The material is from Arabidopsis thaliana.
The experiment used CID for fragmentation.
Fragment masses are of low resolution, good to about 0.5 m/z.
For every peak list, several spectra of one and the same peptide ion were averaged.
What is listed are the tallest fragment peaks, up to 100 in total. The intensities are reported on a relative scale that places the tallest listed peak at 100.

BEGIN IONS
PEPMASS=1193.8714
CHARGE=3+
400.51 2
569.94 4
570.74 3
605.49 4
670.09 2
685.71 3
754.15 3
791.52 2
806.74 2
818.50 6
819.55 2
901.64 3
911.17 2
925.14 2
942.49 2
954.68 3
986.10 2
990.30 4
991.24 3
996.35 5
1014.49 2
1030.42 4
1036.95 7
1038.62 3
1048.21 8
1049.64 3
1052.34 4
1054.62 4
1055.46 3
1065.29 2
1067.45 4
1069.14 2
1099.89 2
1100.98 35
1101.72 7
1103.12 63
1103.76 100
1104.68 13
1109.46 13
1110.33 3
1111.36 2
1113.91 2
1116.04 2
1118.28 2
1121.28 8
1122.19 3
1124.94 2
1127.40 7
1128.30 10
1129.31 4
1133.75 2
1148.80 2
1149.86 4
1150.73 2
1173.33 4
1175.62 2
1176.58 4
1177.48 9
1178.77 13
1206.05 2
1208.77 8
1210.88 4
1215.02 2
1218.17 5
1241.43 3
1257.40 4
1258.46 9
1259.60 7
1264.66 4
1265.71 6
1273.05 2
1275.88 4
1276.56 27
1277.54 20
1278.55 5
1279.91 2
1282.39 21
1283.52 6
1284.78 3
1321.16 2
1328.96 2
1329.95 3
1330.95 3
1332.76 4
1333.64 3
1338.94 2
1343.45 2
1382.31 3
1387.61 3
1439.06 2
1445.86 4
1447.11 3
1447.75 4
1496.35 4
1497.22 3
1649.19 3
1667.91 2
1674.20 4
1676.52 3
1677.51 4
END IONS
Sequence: [Dimethyl]-TGGN[Deamidated]TETETEEVPEAS[Phospho]EEEIEAPVQEEK[Dimethyl]PQK[Dimethyl], 98%
Elemental formula: C147H236N35O66P
Intensity explained: 20%
Cleavages seen: 5 of 30
Source protein: Proton pump-interactor 1 (PPI1, O23144)
Protein's organism: Arabidopsis thaliana
Order not fixed by the main ion series: T1-E6, E8-P13, E14-I20, E21-V24, Q25-K31
Matched peaks:
ion	m/z
y18^2+	1103.76
b20^2+	1121.28
y24^2+	1445.86
y25^2+	1496.35
y18-H3PO4^2+	1054.62
y16-H3PO4^2+	954.68
y7	942.49